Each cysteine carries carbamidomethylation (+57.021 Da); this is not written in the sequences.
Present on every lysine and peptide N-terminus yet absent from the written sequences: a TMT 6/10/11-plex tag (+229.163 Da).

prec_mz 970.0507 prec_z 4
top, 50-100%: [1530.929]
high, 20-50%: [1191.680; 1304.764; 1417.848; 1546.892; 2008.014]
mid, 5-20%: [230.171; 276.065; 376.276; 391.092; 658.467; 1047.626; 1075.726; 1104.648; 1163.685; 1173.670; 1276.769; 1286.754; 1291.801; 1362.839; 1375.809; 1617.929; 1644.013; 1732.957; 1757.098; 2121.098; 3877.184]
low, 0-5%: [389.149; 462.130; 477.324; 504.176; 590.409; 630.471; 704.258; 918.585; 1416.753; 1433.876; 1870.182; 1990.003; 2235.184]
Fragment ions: 230.171 (intact tag); 276.065 (internal-DC); 376.276 (y1); 389.149 (internal-CDI); 391.092 (internal-DCD); 462.130 (internal-ADCD); 477.324 (y2); 504.176 (internal-DCDI); 590.409 (y3); 630.471 (a2); 658.467 (b2); 918.585 (b4); 1047.626 (b5); 1075.726 (y5); 1104.648 (b6); 1163.685 (a7); 1173.670 (b7-H2O); 1191.680 (b7); 1276.769 (a8); 1286.754 (b8-H2O); 1291.801 (y7); 1304.764 (b8); 1362.839 (y8); 1417.848 (b9); 1433.876 (y9); 1530.929 (y10); 1546.892 (b10); 1617.929 (b11); 1644.013 (y11); 1732.957 (b12); 1757.098 (y12); 1870.182 (y13); 1990.003 (b14-H2O); 2008.014 (b14); 2121.098 (b15); 3877.184 (prec)
Peptide: AKPYEGSILEADCDILIPAASEKQLTK [99%]
Modified residues: only the fixed ones; Monoisotopic mass: 3876.1730 Da; Matched intensity: 96%; Organism: Homo sapiens

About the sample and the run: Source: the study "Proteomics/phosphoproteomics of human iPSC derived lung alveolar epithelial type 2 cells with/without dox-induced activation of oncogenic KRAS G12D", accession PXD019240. Sampled organism(s): Homo sapiens. Experimental condition: strain: iPSC line with NKX2-1 GFP and SFTPC tdTomato reporters; material: iPSC-derived alveolar epithelial type 2 cells; genotype: doxycycline-inducible KRAS G12D in AAVS1; extract: whole proteome; tmt mix: doxycycline vs vehicle. Digestion enzyme: trypsin. The instrument was Q Exactive HF-X. Where isotope peaks gave a fragment's charge, it was converted to its singly charged m/z.